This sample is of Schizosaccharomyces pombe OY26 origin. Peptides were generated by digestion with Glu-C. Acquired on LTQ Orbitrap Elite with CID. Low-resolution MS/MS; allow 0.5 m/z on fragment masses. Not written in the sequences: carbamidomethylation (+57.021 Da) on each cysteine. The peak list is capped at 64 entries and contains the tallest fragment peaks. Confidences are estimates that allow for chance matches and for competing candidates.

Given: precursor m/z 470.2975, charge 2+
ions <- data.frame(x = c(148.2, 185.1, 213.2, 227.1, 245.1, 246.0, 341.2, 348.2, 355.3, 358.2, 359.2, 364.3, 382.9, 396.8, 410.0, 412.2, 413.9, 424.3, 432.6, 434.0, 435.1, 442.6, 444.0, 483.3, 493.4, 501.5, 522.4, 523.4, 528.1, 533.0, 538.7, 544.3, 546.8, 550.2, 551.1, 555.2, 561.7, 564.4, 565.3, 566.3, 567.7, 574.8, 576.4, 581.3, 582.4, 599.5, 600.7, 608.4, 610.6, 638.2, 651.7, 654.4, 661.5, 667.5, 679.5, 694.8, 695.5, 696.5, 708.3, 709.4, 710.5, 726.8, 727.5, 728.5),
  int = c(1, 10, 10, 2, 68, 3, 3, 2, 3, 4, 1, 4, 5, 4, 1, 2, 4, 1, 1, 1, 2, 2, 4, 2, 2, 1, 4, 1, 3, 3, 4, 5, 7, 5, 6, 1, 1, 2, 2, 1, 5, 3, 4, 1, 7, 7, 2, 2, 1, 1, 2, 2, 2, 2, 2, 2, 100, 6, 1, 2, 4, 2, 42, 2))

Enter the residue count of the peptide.
8 residues long.

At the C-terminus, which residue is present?
Glutamate, E.

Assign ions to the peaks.
245.1: y2, 358.2: y3, 599.5: y5, 727.5: y6, 364.3: y6^2, 213.2: b2, 341.2: b3, 582.4: b5, 695.5: b6, 227.1: y2-H2O, 710.5: y6-NH3, 564.4: b5-H2O, 185.1: a2, 667.5: a6, 696.5: b6 iso1, 728.5: y6 iso1

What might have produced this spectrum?
LVQKLIPE, 0.99

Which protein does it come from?
Small ribosomal subunit protein eS1B (rps102, O94438), residues 184 to 191 (shared; other genes: 1).

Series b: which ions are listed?
b2, b3, b5 and b6.